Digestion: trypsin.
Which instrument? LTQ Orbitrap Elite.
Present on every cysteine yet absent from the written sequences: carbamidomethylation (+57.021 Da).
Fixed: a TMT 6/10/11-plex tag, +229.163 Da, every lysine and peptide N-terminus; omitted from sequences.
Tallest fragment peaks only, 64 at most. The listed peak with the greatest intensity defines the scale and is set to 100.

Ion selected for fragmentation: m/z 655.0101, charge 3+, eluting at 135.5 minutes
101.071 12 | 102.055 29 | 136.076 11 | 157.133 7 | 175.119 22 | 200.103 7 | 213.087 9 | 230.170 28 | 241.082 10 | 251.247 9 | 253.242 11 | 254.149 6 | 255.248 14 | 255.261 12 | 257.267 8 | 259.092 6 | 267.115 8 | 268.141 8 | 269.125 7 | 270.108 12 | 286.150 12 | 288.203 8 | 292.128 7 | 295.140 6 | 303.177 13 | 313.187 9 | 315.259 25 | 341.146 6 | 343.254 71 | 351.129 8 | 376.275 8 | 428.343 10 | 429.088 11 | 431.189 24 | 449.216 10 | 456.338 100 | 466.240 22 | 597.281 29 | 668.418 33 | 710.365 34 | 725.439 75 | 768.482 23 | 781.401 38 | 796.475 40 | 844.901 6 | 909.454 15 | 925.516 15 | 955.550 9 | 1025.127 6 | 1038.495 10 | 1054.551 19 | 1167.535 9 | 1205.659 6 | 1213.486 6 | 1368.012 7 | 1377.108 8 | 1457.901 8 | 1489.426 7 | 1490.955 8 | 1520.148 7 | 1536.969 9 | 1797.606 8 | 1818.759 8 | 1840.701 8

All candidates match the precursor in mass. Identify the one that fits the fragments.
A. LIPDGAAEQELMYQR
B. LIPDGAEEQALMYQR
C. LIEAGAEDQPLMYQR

(B)
Matches among the b and y ions: 11 for A, 16 for B and 7 for C.

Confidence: high
Peak identities: 175.12 is y1, 303.18 is y2, 466.24 is y3, 597.28 is y4, 710.37 is y5, 781.40 is y6, 909.45 is y7, 1038.50 is y8, 1167.54 is y9, 343.25 is b1, 456.34 is b2, 668.42 is b4, 725.44 is b5, 796.48 is b6, 925.52 is b7, 1054.55 is b8, 286.15 is y2-17, 449.22 is y3-17, 315.26 is a1, 428.34 is a2, 768.48 is a6, 200.10 is internal-QA, 213.09 is internal-PD, 241.08 is internal-EE-18, 259.09 is internal-EE, 270.11 is internal-PDG, 292.13 is internal-YQ, 313.19 is internal-QAL, 341.15 is internal-PDGA, 101.07 is Imm-Q, 102.06 is Imm-E, 136.08 is Imm-Y, 230.17 is intact tag